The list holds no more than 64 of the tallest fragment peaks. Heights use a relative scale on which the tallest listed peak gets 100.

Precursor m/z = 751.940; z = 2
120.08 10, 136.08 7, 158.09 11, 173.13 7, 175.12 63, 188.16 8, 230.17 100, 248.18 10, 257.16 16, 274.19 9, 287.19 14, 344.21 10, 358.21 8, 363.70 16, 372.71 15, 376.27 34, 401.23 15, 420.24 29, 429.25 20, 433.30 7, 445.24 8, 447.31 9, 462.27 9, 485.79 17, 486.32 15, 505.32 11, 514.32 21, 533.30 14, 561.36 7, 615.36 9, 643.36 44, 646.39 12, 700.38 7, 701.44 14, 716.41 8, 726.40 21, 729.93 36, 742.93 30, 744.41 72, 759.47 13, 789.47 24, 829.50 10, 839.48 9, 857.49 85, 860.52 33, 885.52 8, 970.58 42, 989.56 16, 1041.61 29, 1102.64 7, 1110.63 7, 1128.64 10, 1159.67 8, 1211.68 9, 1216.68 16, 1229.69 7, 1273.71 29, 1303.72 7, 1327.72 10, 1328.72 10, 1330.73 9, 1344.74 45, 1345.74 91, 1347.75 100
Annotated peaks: y1 at 175.12 | y2 at 274.19 | y4 at 462.27 | y5 at 533.30 | y6 at 646.39 | y7 at 759.47 | y8 at 860.52 | y9 at 989.56 | y10 at 1102.64 | y11 at 1159.67 | y12 at 1216.68 | b1 at 287.19 | b2 at 344.21 | b3 at 401.23 | b4 at 514.32 | b5 at 643.36 | b6 at 744.41 | b7 at 857.49 | b8 at 970.58 | b9 at 1041.61 | b10 at 1128.64 | b11 at 1229.69 | y1-NH3 at 158.09 | y2-NH3 at 257.16 | y3-NH3 at 358.21 | y4-NH3 at 445.24 | b6-H2O at 726.40 | b7-H2O at 839.48 | b10-H2O at 1110.63 | b11-H2O at 1211.68 | a4 at 486.32 | a5 at 615.36 | a6 at 716.41 | a7 at 829.50 | precursor-H2O^2 at 742.93 | cleaved tag at 230.17
Top hit: [TMT6plex]-GGGLETLLASTVR - very strong
Modifications: a TMT 6/10/11-plex tag on the N-terminus
Molecular formula: C62[13C]4H116N17[15N]O21
Theoretical neutral mass: 1501.8667 Da
Cleavages seen: 12 of 12
Neutral mass: 1501.865 Da
Order not shown by the fragments: none

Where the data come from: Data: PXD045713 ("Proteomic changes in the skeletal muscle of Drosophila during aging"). In terms of species, the sample is from Drosophila melanogaster. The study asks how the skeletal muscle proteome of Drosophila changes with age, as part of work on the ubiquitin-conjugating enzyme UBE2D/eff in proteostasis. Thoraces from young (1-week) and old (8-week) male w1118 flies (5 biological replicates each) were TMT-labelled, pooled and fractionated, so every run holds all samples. Conditions of this sample: run type: fraction series; strain: w1118; material: thorax (skeletal muscle), male; mixed conditions: age 1 week and 8 weeks; fraction: 3. The digestion used trypsin. Precursors were fragmented using HCD; instrument: Orbitrap Fusion.